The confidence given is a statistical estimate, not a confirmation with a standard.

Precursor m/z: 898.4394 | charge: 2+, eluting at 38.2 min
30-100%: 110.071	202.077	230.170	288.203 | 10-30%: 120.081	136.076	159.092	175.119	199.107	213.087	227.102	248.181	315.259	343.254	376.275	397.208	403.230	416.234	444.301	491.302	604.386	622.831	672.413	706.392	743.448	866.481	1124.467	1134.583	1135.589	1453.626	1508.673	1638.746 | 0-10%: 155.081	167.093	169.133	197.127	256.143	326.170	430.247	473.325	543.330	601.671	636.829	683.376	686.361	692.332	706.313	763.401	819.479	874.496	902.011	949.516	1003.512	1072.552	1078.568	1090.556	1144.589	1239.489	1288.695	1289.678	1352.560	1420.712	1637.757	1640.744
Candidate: [TMT6plex]-LTIDAMSEMGDDLR
Match probability: 0.99
Could also be: none close
Modifications: a TMT 6/10/11-plex tag on the N-terminus | Molecular formula: C71[13C]4H127N18[15N]O27S2 | Mass error: -2.9 ppm | Neutral mass: 1794.864 Da | Peptide ends: one end was not made by the enzyme | Residues whose order the peaks leave open: S7-E8, M9-D11
Explained peaks: 288.203 is y2, 230.170 is intact tag, 672.413 is b4, 175.119 is y1, 343.254 is b1, 1124.467 is y10, 1508.673 is b12, 403.230 is y3, 444.301 is b2, 315.259 is a1, 743.448 is b5, 1453.626 is y13, 1090.556 is b8, 874.496 is b6, 1239.489 is y11, 706.313 is y6, 1352.560 is y12, 1072.552 is b8-H2O

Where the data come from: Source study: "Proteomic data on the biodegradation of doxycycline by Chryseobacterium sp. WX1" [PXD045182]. Sample species: Chryseobacterium sp. P567. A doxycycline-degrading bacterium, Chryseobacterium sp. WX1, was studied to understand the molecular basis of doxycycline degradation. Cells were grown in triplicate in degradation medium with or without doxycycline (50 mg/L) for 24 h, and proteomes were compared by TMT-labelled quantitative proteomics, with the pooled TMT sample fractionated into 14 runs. Digestion was done with trypsin. Fragment spectra were generated by HCD and measured on Orbitrap Exploris 480.